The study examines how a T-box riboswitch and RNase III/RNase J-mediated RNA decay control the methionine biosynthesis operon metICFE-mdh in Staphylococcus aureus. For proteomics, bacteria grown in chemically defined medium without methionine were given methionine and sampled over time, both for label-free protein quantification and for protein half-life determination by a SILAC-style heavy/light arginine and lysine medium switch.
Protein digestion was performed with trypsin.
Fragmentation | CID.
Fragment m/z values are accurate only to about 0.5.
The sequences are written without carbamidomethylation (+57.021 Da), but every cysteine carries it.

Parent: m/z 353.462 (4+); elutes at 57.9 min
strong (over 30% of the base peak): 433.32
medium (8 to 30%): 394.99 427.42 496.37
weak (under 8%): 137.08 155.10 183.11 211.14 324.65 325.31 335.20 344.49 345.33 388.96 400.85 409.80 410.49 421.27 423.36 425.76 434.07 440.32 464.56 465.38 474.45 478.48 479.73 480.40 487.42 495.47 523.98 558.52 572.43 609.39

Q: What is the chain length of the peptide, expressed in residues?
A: 12 amino acid residues.

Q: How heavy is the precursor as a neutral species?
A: Evaluating 4 × (m/z − 1.00728) gives 1409.819 Da.

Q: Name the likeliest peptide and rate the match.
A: LDK(+8.01)VEELK(+8.01)DAVK(+8.01)
Est. probability: 0.99

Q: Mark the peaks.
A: 137.08 -> y1-18, 183.11 -> b3^2, 211.14 -> b2-18, 345.33 -> y6^2, 394.99 -> y10^3, 427.42 -> y11-18^3, 433.32 -> y11^3, 523.98 -> y9^2

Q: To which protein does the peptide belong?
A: S-adenosylmethionine synthase (metK, A6QHX0), residues 386 to 397.